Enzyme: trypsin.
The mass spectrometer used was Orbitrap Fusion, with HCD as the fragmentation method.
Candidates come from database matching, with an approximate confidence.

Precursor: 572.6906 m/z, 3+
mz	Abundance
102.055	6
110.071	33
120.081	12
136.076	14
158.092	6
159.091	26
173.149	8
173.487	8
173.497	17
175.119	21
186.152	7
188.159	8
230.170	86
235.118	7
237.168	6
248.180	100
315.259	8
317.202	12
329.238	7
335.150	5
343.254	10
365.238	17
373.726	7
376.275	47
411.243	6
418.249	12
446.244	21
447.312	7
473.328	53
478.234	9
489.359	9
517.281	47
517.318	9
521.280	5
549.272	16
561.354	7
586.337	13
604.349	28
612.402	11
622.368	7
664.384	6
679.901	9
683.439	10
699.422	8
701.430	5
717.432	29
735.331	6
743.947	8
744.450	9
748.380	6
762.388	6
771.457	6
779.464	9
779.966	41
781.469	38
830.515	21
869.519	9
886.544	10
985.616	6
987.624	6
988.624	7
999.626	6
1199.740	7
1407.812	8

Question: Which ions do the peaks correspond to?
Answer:
- 159.091: W immonium
- 230.170: tag ion
- 237.168: y2^2+
- 317.202: b1
- 376.275: y1
- 418.249: b2
- 473.328: y2
- 517.318: b3
- 586.337: b4-H2O
- 604.349: b4
- 612.402: y3-NH3
- 622.368: b9^2+
- 683.439: y4-NH3
- 699.422: b5-H2O
- 717.432: b5
- 830.515: b6
- 869.519: y5-NH3
- 886.544: y5
- 999.626: y6
- 1199.740: y8

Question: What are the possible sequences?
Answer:
1. (+229.16)-STVSLIWARPK(+229.16) (0.99)